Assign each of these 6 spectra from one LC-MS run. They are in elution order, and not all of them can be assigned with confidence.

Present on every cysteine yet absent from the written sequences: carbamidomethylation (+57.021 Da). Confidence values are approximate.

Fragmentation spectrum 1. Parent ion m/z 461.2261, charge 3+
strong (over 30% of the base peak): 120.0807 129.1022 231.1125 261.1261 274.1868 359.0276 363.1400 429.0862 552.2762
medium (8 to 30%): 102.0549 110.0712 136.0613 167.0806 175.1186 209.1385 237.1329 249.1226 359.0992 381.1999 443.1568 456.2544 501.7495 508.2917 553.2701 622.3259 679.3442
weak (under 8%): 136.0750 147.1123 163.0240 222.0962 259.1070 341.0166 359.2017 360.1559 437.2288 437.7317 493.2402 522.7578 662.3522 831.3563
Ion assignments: 175.1186 = y(1) +R, 359.2017 = y(3) +PS, 456.2544 = y(4) +P, 237.1329 = b(2) +HV, 508.2917 = b(5) +TLG, 662.3522 = b(7) +PG, 622.3259 = y(6)-98, 679.3442 = y(7)-98, 209.1385 = a(2), 110.0712 = imm. H
ID: HVTLGPGPS(+79.97)PPSR
Probability: 95%

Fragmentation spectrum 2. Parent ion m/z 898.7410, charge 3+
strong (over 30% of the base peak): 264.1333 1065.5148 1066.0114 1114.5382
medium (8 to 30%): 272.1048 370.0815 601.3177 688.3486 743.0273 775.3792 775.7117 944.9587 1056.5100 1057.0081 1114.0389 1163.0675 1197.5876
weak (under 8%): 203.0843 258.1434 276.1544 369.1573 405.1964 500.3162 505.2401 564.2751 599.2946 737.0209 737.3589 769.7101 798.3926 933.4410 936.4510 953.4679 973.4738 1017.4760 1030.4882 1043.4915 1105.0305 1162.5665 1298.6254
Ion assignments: no ion series assigned
ID: not identified

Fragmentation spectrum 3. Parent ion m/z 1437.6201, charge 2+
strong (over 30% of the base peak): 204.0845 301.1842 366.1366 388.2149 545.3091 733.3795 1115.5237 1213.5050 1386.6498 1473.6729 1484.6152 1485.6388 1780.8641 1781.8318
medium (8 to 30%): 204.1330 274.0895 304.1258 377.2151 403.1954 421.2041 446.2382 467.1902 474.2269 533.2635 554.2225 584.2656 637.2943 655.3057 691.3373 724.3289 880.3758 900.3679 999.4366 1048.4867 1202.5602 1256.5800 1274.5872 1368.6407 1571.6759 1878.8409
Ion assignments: 204.1330 = y(2) +GK, 301.1842 = y(3) +P, 388.2149 = y(4) +S, 733.3795 = y(7) +PTF, 900.3679 = y(8) +S(+79.97), 1213.5050 = y(11) +PSE, 1484.6152 = y(14) +PSS, 1571.6759 = y(15) +S, 1878.8409 = y(18) +PPL, 584.2656 = b(5), 655.3057 = b(6) +A, 1115.5237 = y(11)-98, 1202.5602 = y(12)-98, 1386.6498 = y(14)-98, 1473.6729 = y(15)-98, 1780.8641 = y(18)-98, 304.1258 = b(3)-18, 467.1902 = b(4)-18, 637.2943 = b(6)-18, 724.3289 = b(7)-18, 421.2041 = internal-SYVA
ID: AYSYVASSS(+79.97)PPLSPSSPSES(+79.97)PTFSPGK
Probability: 55%
Other possibilities: AYSYVAS(+79.97)SSPPLSPSSPSES(+79.97)PTFSPGK (20%); AYSYVASS(+79.97)SPPLSPSSPSES(+79.97)PTFSPGK (10%)
The site of the modification is ambiguous.

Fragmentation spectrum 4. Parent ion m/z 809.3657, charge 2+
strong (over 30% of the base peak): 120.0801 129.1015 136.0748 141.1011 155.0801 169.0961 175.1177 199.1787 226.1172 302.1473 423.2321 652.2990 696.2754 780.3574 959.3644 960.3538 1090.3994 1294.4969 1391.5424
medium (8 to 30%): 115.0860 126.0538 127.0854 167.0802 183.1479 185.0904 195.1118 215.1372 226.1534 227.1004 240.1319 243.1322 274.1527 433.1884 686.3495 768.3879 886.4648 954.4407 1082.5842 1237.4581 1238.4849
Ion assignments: no ion series assigned
ID: no peptide assigned

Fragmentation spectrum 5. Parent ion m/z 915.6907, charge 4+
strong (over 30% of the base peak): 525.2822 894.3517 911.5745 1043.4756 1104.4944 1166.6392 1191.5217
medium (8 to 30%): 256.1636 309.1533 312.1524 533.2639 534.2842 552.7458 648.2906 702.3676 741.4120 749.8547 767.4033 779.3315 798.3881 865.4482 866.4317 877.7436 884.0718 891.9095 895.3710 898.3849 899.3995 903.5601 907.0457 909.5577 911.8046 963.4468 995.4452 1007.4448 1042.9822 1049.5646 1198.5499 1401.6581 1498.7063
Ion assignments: 533.2639 = y(4), 648.2906 = y(5) +D, 779.3315 = y(6) +M, 894.3517 = y(7) +D, 1007.4448 = y(8) +I, 1104.4944 = y(9) +P, 552.7458 = y(9)(2+), 1191.5217 = y(10) +S, 1401.6581 = y(12) +PL, 1498.7063 = y(13) +P, 749.8547 = y(13)(2+), 256.1636 = b(3) +LAA, 741.4120 = b(7), 534.2842 = b(10)(2+) +PQT, 1166.6392 = b(11) +V, 1042.9822 = y(19)-98(2+), 1198.5499 = y(22)-98(2+), 1049.5646 = b(10)-18, 525.2822 = b(10)-18(2+), 312.1524 = internal-VPD, 1043.4756 = y(19)-98(2+) M+1
ID: LAALKDEPQTVPDVPSFGES(+79.97)PPLSPIDMDTQER
Probability: 65%
Other possibilities: LAALKDEPQTVPDVPS(+79.97)FGESPPLSPIDMDTQER (25%)
The site of the modification is ambiguous.

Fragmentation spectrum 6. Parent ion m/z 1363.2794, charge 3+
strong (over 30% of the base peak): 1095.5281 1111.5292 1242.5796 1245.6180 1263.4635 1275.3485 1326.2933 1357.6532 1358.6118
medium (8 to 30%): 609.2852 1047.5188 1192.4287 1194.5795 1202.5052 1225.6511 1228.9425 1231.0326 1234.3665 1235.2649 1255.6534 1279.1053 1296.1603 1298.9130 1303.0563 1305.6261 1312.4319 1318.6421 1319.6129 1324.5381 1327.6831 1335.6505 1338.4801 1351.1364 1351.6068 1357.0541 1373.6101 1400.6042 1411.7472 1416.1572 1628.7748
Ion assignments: no ion series assigned
ID: unknown

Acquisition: The study covers Macaca mulatta and Rattus norvegicus. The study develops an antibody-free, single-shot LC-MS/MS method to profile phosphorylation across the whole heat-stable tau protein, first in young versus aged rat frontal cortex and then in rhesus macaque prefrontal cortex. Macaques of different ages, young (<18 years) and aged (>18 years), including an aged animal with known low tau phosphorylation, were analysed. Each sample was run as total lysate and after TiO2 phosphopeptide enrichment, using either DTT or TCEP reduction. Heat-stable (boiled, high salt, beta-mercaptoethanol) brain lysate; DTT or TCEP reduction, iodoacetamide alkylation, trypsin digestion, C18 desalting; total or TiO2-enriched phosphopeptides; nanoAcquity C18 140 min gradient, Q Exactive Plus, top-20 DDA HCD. Experimental condition: material: dorsolateral prefrontal cortex; time: 15.5 years of age; age group: young; extract: heat-stable fraction, TiO2 phosphopeptide enrichment. The enzyme used for digestion was trypsin.